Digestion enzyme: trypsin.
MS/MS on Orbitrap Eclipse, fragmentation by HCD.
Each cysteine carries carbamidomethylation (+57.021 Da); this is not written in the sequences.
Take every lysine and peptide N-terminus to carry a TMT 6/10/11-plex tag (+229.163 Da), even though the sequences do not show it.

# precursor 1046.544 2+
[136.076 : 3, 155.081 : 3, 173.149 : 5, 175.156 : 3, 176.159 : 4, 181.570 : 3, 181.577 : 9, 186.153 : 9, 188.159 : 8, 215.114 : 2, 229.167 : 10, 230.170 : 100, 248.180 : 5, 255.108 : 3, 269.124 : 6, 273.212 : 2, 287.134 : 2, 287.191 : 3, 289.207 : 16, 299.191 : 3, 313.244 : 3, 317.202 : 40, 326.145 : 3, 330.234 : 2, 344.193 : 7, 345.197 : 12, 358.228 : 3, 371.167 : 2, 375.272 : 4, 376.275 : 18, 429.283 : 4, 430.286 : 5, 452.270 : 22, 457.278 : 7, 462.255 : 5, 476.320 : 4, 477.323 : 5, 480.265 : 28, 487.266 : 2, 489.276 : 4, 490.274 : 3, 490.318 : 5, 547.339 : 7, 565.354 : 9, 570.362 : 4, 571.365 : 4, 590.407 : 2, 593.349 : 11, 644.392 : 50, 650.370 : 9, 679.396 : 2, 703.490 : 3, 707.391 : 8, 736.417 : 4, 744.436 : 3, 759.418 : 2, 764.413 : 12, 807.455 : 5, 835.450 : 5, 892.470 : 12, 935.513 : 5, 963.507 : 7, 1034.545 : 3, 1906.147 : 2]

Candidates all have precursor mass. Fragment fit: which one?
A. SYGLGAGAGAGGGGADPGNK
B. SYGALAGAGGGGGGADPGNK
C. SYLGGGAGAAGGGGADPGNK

C, i.e. SYLGGGAGAAGGGGADPGNK.

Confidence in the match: high, 99%
Matched peaks: 230.17 intact tag, 644.39 y4, 317.20 b1, 480.27 b2, 452.27 a2, 376.28 y1, 289.21 a1, 892.47 b8, 764.41 b6, 593.35 b3, 650.37 b4, 565.35 a3, 707.39 b5, 547.34 y3, 963.51 b9, 269.12 PGN internal, 807.46 a7, 835.45 b7, 490.32 y2, 462.26 b2-H2O, 935.51 a9, 736.42 a6, 136.08 imm(Y), 155.08 PG internal, 1034.55 b10, 679.40 a5, 759.42 y5